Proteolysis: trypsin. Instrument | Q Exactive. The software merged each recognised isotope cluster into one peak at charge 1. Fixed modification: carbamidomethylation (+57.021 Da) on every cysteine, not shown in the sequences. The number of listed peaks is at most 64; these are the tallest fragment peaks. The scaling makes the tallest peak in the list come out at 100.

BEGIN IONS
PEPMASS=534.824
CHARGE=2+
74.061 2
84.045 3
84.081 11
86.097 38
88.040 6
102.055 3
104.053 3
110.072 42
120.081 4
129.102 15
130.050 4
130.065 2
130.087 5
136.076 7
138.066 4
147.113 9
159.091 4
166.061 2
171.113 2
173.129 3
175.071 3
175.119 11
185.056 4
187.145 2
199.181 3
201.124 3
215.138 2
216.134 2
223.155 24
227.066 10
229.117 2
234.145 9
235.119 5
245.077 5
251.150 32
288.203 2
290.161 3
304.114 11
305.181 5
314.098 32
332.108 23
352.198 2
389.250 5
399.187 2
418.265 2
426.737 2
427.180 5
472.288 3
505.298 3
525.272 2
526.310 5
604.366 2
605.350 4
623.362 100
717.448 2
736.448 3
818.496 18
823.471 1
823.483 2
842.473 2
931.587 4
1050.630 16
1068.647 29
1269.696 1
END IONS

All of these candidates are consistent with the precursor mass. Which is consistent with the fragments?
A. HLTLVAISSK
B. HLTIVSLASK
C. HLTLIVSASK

B fits best.

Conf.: firm, 99%
Peaks accounted for: 74.061 is imm. T; 84.081 is imm. K-NH3; 86.097 is imm. L/I; 110.072 is imm. H; 129.102 is y1-H2O; 130.087 is y1-NH3; 147.113 is y1; 216.134 is y2-H2O; 223.155 is a2; 234.145 is y2; 251.150 is b2; 305.181 is y3; 352.198 is b3; 418.265 is y4; 505.298 is y5; 526.310 is precursor-NH3^2; 604.366 is y6; 717.448 is y7; 818.496 is y8; 931.587 is y9; 1068.647 is precursor